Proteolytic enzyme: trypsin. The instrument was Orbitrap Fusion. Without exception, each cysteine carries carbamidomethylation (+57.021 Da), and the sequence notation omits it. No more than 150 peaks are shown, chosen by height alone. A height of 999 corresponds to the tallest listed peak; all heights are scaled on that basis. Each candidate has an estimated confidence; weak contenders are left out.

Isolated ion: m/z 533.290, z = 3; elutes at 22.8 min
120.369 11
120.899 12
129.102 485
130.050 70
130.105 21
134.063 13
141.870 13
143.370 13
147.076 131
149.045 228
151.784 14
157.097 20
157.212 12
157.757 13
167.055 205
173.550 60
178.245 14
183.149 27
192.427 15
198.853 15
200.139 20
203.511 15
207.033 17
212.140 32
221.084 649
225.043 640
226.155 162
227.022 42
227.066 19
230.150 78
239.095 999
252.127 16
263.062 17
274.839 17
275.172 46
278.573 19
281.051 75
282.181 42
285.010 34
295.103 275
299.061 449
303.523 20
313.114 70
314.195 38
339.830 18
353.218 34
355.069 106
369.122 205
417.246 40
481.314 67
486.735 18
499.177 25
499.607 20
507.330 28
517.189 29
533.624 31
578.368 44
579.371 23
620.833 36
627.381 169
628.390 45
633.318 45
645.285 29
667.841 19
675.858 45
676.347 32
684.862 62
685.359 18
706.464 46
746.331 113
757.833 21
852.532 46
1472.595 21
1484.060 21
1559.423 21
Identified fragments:
  147.08 y1 +Q
  275.17 y2 +K
  417.25 y4 +AA
  627.38 y6 +PL
  314.20 y6++
  852.53 y8 +PK
  620.83 y12++
  684.86 y13++ +Q
  499.61 y14+++ +K
  230.15 b2 +TK
  746.33 b7
  130.05 y1-NH3
  675.86 y13-H2O++
  676.35 y13-NH3++
  212.14 b2-H2O
  628.39 y6 isotope
  685.36 y13++ isotope
Assignment: TKQDSGEPKPLAAKQ [90%]
Formula: C68H116N20O24; Matched intensity: 15%; Backbone bonds with an ion: 8 of 14; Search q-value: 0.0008; Neutral mass: 1596.848 Da